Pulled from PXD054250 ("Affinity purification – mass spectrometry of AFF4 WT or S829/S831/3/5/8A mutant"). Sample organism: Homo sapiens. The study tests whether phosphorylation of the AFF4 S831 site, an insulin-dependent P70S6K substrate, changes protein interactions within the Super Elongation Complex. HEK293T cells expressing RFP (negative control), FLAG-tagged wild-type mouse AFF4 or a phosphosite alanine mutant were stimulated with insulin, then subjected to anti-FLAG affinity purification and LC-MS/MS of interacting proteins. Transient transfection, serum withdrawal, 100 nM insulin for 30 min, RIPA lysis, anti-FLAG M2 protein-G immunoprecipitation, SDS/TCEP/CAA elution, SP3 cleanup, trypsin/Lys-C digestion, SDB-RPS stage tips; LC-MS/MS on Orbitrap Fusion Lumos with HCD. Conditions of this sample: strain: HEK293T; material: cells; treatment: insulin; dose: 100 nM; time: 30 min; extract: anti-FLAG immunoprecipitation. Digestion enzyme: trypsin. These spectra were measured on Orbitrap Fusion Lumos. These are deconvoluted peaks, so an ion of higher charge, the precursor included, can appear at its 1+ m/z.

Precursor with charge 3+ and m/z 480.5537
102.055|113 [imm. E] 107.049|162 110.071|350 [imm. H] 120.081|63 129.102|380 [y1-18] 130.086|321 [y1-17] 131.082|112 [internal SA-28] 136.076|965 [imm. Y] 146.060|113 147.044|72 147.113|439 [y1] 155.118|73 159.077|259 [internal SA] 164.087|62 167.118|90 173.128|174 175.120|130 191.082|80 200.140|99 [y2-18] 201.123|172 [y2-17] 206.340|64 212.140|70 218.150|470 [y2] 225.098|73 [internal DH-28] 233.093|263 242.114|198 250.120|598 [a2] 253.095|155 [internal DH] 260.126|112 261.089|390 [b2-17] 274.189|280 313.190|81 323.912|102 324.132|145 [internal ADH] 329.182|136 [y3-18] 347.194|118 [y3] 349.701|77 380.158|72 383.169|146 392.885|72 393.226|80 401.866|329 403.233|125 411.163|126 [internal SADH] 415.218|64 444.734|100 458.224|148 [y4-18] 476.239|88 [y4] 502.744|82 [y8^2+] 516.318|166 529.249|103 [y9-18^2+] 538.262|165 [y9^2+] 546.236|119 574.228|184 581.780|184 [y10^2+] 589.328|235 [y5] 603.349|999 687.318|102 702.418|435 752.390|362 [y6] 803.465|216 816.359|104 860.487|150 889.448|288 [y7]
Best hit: NYSADHYLQ[Deamidated]EAK [0.99]
Explained intensity: 55% | Bonds covered: 10 of 11 | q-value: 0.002 | From protein: AF4/FMR2 family member 4 (AFF4, Q9UHB7) | Protein positions: 912-923 | Protein's organism: Homo sapiens | Order not fixed by the main ion series: N1-Y2